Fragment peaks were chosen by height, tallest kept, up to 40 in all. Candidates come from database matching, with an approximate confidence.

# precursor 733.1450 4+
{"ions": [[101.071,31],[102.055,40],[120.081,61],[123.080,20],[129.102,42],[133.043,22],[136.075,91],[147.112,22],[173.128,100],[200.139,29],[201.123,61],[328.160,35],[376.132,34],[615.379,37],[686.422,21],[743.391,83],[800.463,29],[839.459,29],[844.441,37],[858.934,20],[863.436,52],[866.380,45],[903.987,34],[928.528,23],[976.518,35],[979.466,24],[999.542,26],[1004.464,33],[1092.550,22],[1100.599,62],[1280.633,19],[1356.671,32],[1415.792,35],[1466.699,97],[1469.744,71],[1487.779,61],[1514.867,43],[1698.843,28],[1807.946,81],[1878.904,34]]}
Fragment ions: 101.07: imm. Q; 102.06: imm. E; 129.10: y1-H2O; 147.11: y1; 173.13: a2; 201.12: b2; 615.38: y6; 686.42: y7; 800.46: y8; 858.93: b16^2+; 928.53: y9; 999.54: y10; 1100.60: y11; 1356.67: b13-H2O; 1469.74: b14-H2O; 1487.78: b14; 1698.84: b16-H2O
Top hit: SLEDALNRTSSVTLQTITAQNAAVQAVK
Assignment confidence: good, 90%
Also possible: none
Mods: none
Elemental formula: C123H213N37O45
Theoretical neutral mass: 2928.5516 Da
Backbone bonds with an ion: 10 of 27
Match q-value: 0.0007
Source protein: MICOS complex subunit Mic60 (Immt, Q8CAQ8)
Taxon: Mus musculus
Neutral mass: 2928.551 Da

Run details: The study's record names Homo sapiens and Mus musculus. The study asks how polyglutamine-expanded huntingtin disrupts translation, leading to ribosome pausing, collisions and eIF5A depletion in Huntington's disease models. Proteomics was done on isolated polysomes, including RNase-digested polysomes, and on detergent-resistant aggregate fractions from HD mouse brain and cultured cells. Recorded for this sample: method: HCD, Orbitrap MS/MS peak list (MaxQuant). Protein cleavage by trypsin. Fragments with a clear isotope pattern were recalculated as singly charged ions.